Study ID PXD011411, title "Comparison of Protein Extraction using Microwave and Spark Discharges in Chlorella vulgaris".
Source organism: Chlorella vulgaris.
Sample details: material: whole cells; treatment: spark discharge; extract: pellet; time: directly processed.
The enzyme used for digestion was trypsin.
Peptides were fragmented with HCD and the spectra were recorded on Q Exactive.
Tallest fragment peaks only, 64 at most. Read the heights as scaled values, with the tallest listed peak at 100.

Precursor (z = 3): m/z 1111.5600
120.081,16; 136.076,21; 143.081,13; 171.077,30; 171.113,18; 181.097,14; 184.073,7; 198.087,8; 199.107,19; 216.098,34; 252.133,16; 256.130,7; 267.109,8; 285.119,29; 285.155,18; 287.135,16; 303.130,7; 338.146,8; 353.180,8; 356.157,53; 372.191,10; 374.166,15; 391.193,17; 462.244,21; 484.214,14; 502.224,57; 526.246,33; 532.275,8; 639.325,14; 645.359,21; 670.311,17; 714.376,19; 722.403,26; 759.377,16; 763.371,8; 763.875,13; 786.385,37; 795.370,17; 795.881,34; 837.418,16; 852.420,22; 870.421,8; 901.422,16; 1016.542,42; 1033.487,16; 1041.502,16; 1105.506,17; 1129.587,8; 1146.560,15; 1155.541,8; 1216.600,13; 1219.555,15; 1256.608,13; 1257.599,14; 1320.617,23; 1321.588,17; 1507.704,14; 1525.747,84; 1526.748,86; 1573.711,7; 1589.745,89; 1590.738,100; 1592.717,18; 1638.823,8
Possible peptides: {"(cam)-GTSAQPASLYLSLNGLLPTATNGFDFLGFM(ox)R": "75%"}
Measured neutral mass: 3331.658 Da
Peak assignments:
| m/z | ion |
|---|---|
| 1590.738 | y14+ M+1 |
| 1589.745 | y14+ |
| 1526.748 | y14-CH4SO+ M+1 |
| 1525.747 | y14-CH4SO+ |
| 502.224 | b5+ |
| 356.157 | b4-H2O+ |
| 786.385 | y6+ |
| 216.098 | b2+ |
| 526.246 | y4+ |
| 285.119 | b3-H2O+ |
| 1320.617 | y11+ |
| 852.420 | b9-H2O+ |
| 136.076 | imm(Y) |
| 645.359 | internal PASLYL |
| 462.244 | y4-CH4SO+ |
| 199.107 | internal PT |
| 285.155 | internal LNG |
| 171.113 | internal GL |
| 795.370 | y14++ |
| 1105.506 | y9+ |
| 670.311 | b7+ |
| 120.081 | imm(F) |
| 287.135 | internal SAQ |
| 1033.487 | b10+ |
| 901.422 | y7+ |
| 837.418 | y7-CH4SO+ |
| 1219.555 | y10+ |
| 374.166 | b4+ |
| 1146.560 | b11+ |
| 639.325 | y5+ |
| 181.097 | internal PT-H2O |
| 484.214 | b5-H2O+ |
| 763.875 | y14-CH4SO++ M+1 |
| 1216.600 | b12-NH3+ |
| 1256.608 | y11-CH4SO+ |
| 532.275 | internal PASLY |
| 1638.823 | y15-CH4SO+ |
| 763.371 | y14-CH4SO++ |
| 198.087 | b2-H2O+ |
| 870.421 | b9+ |
| 303.130 | b3+ |
| 256.130 | internal PAS |